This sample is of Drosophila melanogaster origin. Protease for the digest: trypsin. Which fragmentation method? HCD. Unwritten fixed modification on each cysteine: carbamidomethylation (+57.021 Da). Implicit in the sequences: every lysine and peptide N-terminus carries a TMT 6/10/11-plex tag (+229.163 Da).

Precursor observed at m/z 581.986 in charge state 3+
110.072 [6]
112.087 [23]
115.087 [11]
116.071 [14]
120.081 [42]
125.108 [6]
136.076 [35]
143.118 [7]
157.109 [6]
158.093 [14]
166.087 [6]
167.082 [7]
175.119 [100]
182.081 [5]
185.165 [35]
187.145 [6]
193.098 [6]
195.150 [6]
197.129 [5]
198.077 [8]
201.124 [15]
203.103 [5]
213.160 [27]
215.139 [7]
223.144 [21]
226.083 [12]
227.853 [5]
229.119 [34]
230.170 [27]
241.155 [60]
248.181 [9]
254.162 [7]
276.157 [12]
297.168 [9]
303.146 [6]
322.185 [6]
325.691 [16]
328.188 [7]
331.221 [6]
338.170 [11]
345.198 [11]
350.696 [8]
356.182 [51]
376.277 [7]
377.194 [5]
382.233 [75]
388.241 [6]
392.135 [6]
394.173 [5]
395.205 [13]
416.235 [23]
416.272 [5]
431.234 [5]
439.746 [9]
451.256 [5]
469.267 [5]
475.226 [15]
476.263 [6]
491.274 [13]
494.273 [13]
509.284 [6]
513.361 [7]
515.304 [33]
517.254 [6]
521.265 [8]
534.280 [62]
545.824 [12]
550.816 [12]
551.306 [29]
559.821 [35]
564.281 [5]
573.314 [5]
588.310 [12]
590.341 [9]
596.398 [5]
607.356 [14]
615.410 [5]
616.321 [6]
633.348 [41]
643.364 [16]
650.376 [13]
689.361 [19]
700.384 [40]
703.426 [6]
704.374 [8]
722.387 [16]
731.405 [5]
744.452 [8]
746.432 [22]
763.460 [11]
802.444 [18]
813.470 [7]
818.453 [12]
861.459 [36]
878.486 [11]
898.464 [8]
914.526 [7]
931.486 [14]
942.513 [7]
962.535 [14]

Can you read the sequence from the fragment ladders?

Precursor: m/z 581.986; charge: 3+; neutral mass: 1742.936 Da.

We read the y series from the C-terminus, starting from water plus a proton (19.018):
y1 175.119: +156.101 = R
y? 475.226: +300.107 = a gap that may be H + Y, or N + W (this step gives no order)
y? 588.310: +113.084 = L/I
y? 689.361: +101.051 = T
y? 802.444: +113.083 = L/I
y? 931.486: +129.042 = E
End of the y ladder to MH+: 812.46 = an unassigned stretch

The b series goes from the N-terminus, and its starting value is a proton (1.007):
b1 345.198: +344.191 = D with the terminal +229.16
b2 416.235: +71.037 = A
b3 515.304: +99.069 = V
b4 643.364: +128.060 = Q
b5 700.384: +57.020 = G
b6 813.470: +113.086 = L/I
b7 942.513: +129.043 = E

The steps fix DAVQGLELTL[gap 300.107]R, where a mass stands for residues that they leave open. L is written for L/I.

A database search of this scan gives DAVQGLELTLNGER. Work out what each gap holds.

300.107 = NGE (calculated 300.107)
The whole peptide comes to 1742.937 Da, against 1742.936 measured.

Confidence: 99%
Fragment ions:
112.087: immonium R-NH3
157.109: y1-H2O
158.093: y1-NH3
175.119: y1
230.170: intact tag
345.198: b1
388.241: a2
416.235: b2
475.226: y4
515.304: b3
588.310: y5
643.364: b4
689.361: y6
700.384: b5
802.444: y7
813.470: b6
931.486: y8
942.513: b7